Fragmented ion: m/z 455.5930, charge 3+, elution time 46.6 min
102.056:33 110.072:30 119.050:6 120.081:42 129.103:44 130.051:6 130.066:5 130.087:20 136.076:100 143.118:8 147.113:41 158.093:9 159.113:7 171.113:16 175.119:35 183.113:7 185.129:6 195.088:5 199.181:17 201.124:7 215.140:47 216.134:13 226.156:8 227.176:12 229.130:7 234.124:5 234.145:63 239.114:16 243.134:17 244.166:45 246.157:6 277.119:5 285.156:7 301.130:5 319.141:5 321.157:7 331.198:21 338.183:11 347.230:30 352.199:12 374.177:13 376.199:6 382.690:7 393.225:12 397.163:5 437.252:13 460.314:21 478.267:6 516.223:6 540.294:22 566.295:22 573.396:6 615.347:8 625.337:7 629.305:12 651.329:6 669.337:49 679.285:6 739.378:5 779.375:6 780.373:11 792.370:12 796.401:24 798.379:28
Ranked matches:
  ITHYNYLILSK - confident, 99%
Mods: none
Molecular formula: C65H101N15O17
Calculated mass: 1363.7500 Da
Error: +5.3 ppm
Explained intensity: 42%
Bonds covered: 8 of 10
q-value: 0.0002
Protein: Complement C5 (C5, A0A9L0RMF3)
Position in protein: 496-506
Species: Equus caballus
Neutral mass: 1363.757 Da
Order taken from the database: I1-T2, Y4-N5
What each peak is: 110.072 (imm. H) | 129.103 (y1-H2O) | 130.087 (y1-NH3) | 136.076 (imm. Y) | 147.113 (y1) | 215.140 (b2) | 216.134 (y2-H2O) | 234.145 (y2) | 347.230 (y3) | 352.199 (b3) | 460.314 (y4) | 516.223 (THYN internal) | 573.396 (y5) | 629.305 (b5) | 792.370 (b6)

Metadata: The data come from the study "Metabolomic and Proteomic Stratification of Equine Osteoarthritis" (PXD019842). Species: Equus caballus. Experimental condition: material: synovial fluid; extract: ProteoMiner depleted. The enzyme used for digestion was trypsin. Spectra were acquired on Q Exactive.